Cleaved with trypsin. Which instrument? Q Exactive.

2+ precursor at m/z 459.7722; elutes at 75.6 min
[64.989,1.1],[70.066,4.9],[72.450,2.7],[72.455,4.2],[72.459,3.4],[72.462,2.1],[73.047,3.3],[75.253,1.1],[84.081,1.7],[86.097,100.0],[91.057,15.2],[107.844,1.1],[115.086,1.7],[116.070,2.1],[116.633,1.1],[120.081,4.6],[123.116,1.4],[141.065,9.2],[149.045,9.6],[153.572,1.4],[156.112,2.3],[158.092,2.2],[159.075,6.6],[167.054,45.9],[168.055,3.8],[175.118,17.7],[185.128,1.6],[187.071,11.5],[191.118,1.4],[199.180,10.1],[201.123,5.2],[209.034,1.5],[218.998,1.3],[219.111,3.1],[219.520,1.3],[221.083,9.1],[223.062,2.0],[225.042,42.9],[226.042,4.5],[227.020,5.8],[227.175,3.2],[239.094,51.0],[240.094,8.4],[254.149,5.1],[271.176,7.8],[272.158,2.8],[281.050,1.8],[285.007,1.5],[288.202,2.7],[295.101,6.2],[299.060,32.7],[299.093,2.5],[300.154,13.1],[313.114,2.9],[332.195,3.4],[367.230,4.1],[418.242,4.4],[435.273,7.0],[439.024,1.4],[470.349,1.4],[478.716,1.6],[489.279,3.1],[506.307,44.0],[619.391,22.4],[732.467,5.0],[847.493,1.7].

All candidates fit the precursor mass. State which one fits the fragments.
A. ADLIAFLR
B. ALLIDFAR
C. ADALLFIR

Option: A; peptide: ADLIAFLR.

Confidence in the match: 99%
Marked peaks: immonium L/I at 86.097; immonium F at 120.081; y1-NH3 at 158.092; a2 at 159.075; y1 at 175.118; IA internal at 185.128; b2 at 187.071; AF-CO internal at 191.118; LI-CO internal at 199.180; AF internal at 219.111; LI internal at 227.175; y2-NH3 at 271.176; a3 at 272.158; y2 at 288.202; b3 at 300.154; IAF internal at 332.195; y3-NH3 at 418.242; y3 at 435.273; y4-NH3 at 489.279; y4 at 506.307; y5 at 619.391; y6 at 732.467; y7 at 847.493